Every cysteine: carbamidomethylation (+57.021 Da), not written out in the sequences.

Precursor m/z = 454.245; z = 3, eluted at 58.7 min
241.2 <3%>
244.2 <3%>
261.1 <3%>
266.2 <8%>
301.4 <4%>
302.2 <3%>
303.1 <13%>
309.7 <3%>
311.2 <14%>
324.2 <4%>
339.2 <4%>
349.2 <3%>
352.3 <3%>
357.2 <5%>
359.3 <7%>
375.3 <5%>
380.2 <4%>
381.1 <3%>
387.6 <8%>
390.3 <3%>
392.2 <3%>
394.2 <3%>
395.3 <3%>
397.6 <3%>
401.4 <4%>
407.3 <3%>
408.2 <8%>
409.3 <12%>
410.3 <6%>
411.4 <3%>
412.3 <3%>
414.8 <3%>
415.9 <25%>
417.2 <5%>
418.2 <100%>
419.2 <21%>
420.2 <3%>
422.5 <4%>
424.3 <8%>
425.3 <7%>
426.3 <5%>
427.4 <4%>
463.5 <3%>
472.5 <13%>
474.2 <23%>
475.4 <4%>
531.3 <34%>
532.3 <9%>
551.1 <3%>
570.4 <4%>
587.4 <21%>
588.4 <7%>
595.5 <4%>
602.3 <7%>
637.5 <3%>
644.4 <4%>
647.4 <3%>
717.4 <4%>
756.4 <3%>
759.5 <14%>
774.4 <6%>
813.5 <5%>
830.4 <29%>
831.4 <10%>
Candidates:
1) IFNVLGDAIDQR | 99%
Modifications: none; Molecular formula: C60H97N17O19; Calculated monoisotopic mass: 1359.7147 Da; Explained intensity: 68%; Measured neutral mass: 1359.713 Da
Labelled peaks:
261.1: b2
303.1: y2
357.2: b3-H2O
359.3: y6++
375.3: b3
387.6: y7++
415.9: b8++
418.2: y3
419.2: y3 M+1
472.5: b9++
474.2: b4
475.4: b4 M+1
531.3: y4
532.3: y4 M+1
570.4: b5-NH3
587.4: b5
588.4: b5 M+1
602.3: y5
644.4: b6
717.4: y6
759.5: b7
774.4: y7
830.4: b8
831.4: b8 M+1

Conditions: This one is from Trypanosoma cruzi Dm28c. Sample details: strain: Dm28c; genotype: wild type. Digestion was done with trypsin. The peptides were measured on LTQ Orbitrap XL ETD. Fragment m/z values are accurate only to about 0.5.